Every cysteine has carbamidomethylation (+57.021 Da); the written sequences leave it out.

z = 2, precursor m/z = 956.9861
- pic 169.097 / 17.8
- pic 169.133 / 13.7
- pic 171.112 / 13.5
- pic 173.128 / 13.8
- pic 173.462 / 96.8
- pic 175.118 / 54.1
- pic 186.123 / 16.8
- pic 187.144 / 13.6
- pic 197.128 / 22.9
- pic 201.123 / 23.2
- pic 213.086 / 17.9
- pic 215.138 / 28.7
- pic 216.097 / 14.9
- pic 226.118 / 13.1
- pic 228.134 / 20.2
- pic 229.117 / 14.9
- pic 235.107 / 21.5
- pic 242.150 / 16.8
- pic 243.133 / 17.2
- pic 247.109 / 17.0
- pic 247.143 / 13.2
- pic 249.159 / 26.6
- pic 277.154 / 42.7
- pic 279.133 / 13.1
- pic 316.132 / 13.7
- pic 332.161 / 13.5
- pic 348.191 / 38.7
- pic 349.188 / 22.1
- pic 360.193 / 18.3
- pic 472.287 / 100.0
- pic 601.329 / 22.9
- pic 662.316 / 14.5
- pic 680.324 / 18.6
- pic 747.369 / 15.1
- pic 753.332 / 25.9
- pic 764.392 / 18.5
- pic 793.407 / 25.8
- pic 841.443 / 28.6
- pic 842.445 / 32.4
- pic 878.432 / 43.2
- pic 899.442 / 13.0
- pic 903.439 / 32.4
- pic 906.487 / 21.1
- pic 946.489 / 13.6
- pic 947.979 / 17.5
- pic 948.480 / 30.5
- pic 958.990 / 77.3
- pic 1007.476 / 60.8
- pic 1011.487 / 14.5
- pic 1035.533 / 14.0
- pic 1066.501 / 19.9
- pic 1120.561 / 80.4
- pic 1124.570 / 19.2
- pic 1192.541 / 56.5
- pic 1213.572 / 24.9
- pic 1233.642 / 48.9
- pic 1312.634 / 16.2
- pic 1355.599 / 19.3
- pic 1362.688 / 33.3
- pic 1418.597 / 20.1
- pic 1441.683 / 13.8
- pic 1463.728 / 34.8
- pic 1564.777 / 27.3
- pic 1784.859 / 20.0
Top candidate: KGYTTELLENYEPSLR 0.99
Modifications: none; Formula: C85H133N21O29; Calculated monoisotopic mass: 1911.9578 Da; Precursor error: -0.1 ppm; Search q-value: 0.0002; Residues the ladder does not order: P13-L15
Interpreted peaks: 169.10 [b2-NH3], 173.13 [internal SL-CO], 175.12 [y1], 186.12 [b2], 201.12 [internal SL], 215.14 [internal EL-CO], 243.13 [internal EL], 332.16 [b3-NH3], 349.19 [b3], 472.29 [y4], 601.33 [y5], 662.32 [b6-H2O], 680.32 [b6], 747.37 [y6-NH3], 764.39 [y6], 793.41 [b7], 878.43 [y7], 906.49 [b8], 947.98 [precursor-H2O^2], 948.48 [precursor-H2O^2 iso1], 1007.48 [y8], 1035.53 [b9], 1120.56 [y9], 1233.64 [y10], 1312.63 [b11], 1362.69 [y11], 1441.68 [b12], 1463.73 [y12], 1564.78 [y13], 1784.86 [y15]

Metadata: The peptides result from digestion with trypsin. Instrument: Orbitrap Fusion; fragmentation: HCD.